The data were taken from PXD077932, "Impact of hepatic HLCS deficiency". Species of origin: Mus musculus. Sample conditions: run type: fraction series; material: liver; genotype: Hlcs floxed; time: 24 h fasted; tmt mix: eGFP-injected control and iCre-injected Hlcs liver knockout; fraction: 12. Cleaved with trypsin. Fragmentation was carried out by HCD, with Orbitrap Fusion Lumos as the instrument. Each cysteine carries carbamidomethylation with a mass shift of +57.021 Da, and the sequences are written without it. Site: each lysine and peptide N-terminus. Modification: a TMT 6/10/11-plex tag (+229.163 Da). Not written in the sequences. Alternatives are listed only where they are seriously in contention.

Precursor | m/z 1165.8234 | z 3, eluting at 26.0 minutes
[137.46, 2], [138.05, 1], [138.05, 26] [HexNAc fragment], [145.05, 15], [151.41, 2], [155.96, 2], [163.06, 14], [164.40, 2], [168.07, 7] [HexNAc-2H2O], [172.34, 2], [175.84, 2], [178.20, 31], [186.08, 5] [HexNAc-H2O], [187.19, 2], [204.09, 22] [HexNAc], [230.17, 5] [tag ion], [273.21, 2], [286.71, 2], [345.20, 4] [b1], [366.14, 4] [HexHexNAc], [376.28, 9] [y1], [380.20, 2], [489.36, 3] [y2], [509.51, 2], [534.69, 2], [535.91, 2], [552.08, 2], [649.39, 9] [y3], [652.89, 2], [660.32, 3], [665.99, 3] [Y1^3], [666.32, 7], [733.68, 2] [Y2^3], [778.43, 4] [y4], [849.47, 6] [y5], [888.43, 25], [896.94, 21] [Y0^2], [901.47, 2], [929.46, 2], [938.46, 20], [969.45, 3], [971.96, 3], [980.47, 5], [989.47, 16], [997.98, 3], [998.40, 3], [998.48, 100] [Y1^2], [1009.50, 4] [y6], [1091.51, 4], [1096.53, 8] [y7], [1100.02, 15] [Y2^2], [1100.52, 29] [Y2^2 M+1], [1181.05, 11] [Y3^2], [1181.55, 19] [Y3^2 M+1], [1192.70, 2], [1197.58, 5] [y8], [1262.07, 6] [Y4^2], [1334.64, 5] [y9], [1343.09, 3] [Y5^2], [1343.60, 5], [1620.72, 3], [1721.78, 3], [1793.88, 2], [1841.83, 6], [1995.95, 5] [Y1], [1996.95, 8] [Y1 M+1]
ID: DN(+1702.58)HTSCAECLK 90%
PTMs: an N-glycan of composition HexNAc2Hex8 on N2
Precursor mass error: +0.6 ppm
Intensity explained: 63%
Backbone bonds with an ion: 10 of 10
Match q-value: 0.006
Protein match: Integrin beta-2 (Itgb2, P11835)
Species: Mus musculus
Measured neutral mass: 3494.448 Da